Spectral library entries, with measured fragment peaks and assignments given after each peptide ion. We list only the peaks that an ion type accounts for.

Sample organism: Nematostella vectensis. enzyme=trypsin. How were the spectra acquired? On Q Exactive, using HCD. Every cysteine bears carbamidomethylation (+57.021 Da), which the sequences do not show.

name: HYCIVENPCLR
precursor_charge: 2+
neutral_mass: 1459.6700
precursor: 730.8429
peaks:
- [110.072, 999, "imm(H)"]
- [136.076, 143, "imm(Y)"]
- [175.119, 124, "y1"]
- [273.134, 795, "a2"]
- [301.129, 993, "b2"]
- [324.100, 116, "internal YC"]
- [330.166, 448, "y5++"]
- [443.148, 90, "b3-H2O"]
- [461.161, 104, "b3"]
- [528.258, 100, "y4-NH3"]
- [545.286, 170, "y4"]
- [574.240, 136, "b4"]
- [659.329, 216, "y5"]
- [673.311, 69, "b5"]
- [721.841, 171, "parent-H2O++"]
- [788.370, 244, "y6"]
- [887.441, 348, "y7"]
- [1160.555, 997, "y9"]
- [1323.616, 383, "y10"]
Posterior probability: 99%